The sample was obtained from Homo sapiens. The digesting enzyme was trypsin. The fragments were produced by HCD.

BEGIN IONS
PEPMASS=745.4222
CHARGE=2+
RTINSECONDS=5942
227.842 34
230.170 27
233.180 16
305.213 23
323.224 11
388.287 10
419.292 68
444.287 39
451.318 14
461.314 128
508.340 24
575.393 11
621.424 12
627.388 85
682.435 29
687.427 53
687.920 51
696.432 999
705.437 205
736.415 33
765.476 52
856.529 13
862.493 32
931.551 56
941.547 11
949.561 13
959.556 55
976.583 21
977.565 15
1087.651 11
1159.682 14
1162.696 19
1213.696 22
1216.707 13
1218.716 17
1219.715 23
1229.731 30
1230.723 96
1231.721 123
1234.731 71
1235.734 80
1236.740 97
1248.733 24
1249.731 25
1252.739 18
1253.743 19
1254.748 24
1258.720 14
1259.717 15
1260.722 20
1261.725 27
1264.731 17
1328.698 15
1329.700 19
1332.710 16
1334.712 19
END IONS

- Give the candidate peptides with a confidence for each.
    [+304.2071]-RPS[+79.9663]GSLGK[+304.2071] [0.98]

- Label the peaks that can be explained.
  451.318 -> y1, 508.340 -> y2, 621.424 -> y3, 765.476 -> y5, 461.314 -> b1, 931.551 -> y7-H3PO4, 627.388 -> b3-H3PO4, 941.547 -> b7-H3PO4, 696.432 -> prec-H3PO4(2+), 736.415 -> prec-H2O(2+), 305.213 -> intact tag